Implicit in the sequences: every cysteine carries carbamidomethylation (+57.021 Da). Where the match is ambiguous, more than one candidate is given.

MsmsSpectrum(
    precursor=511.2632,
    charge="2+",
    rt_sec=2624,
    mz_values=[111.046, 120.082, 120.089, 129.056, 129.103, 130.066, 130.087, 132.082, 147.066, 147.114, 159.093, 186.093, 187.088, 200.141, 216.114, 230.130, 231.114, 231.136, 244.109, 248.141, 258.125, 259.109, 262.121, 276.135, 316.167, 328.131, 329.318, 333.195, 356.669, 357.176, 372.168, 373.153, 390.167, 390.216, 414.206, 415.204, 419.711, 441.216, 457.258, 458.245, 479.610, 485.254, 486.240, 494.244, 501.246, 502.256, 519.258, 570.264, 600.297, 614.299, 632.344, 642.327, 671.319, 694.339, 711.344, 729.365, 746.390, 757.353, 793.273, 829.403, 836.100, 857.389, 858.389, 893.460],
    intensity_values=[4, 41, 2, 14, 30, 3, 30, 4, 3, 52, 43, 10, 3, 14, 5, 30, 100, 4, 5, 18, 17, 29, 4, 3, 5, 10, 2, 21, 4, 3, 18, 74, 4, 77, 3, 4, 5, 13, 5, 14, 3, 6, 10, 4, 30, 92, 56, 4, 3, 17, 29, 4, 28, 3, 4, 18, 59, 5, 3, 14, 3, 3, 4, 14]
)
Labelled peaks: y1 +K (147.11), y2 +W (333.20), y3 +G (390.22), y4 +E (519.26), y5 +L (632.34), y6 +N (746.39), y7 +F (893.46), b2 +QF (276.14), y1-H2O (129.10), y1-NH3 (130.09), y2-NH3 (316.17), y4-H2O (501.25), y6-NH3 (729.37), b2-H2O (258.13), b2-NH3 (259.11), b3-H2O (372.17), b3-NH3 (373.15), b4-H2O (485.25), b4-NH3 (486.24), b5-H2O (614.30), b6-H2O (671.32), b7-H2O (857.39), b7-NH3 (858.39), a2 (248.14), precursor-H2O^2+ (502.26), int(GW-CO) (216.11), int(GW) (244.11), int(FN) (262.12), imm. F (120.08), imm. W (159.09)
Matches: {"QFNLEGWK": "very high, 99%"}
Formula: C48H68N12O13
Precursor mass error: +8.8 ppm
Matched intensity: 73%
Bond coverage: 7 of 7
Neutral mass: 1020.512 Da
Residues the ladder does not order: none

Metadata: The biological material was derived from Homo sapiens. The technique used to fragment the peptides was HCD.